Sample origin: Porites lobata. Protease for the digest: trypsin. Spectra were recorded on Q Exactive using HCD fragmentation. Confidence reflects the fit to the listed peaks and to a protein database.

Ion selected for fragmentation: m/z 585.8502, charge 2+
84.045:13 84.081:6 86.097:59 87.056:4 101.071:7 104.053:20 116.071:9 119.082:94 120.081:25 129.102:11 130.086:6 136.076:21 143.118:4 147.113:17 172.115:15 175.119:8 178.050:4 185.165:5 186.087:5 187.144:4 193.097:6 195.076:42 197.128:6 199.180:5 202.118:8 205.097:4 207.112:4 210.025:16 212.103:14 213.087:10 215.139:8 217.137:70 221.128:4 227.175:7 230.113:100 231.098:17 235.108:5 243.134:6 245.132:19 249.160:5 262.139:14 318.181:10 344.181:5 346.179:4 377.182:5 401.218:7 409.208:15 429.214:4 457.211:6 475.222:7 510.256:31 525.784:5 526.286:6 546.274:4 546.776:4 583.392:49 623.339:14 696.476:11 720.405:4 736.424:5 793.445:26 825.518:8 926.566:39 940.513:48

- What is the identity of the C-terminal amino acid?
  That is arginine (R).

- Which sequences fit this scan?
  1. MITEIPVLVR - 99%

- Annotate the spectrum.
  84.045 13 imm. E-H2O
84.081 6 n/a
86.097 59 imm. L/I
87.056 4 n/a
101.071 7 n/a
104.053 20 imm. M
116.071 9 n/a
119.082 94 n/a
120.081 25 n/a
129.102 11 n/a
130.086 6 n/a
136.076 21 n/a
143.118 4 n/a
147.113 17 n/a
172.115 15 n/a
175.119 8 y1
178.050 4 n/a
185.165 5 n/a
186.087 5 n/a
187.144 4 n/a
193.097 6 n/a
195.076 42 n/a
197.128 6 n/a
199.180 5 n/a
202.118 8 n/a
205.097 4 n/a
207.112 4 n/a
210.025 16 n/a
212.103 14 n/a
213.087 10 n/a
215.139 8 n/a
217.137 70 a2
221.128 4 n/a
227.175 7 n/a
230.113 100 n/a
231.098 17 n/a
235.108 5 n/a
243.134 6 n/a
245.132 19 b2
249.160 5 n/a
262.139 14 n/a
318.181 10 a3
344.181 5 int ITE
346.179 4 b3
377.182 5 n/a
401.218 7 n/a
409.208 15 n/a
429.214 4 n/a
457.211 6 b4-H2O
475.222 7 b4
510.256 31 n/a
525.784 5 n/a
526.286 6 n/a
546.274 4 n/a
546.776 4 n/a
583.392 49 y5
623.339 14 n/a
696.476 11 y6
720.405 4 n/a
736.424 5 n/a
793.445 26 n/a
825.518 8 y7
926.566 39 y8
940.513 48 n/a
Probably co-isolated: TQFGLITFDK (2+), giving y1 147.11, b2 230.11, y2 262.14, b3 377.18, y3 409.21, y4 510.26, y5 623.34, y6 736.42, y7 793.45, y8 940.51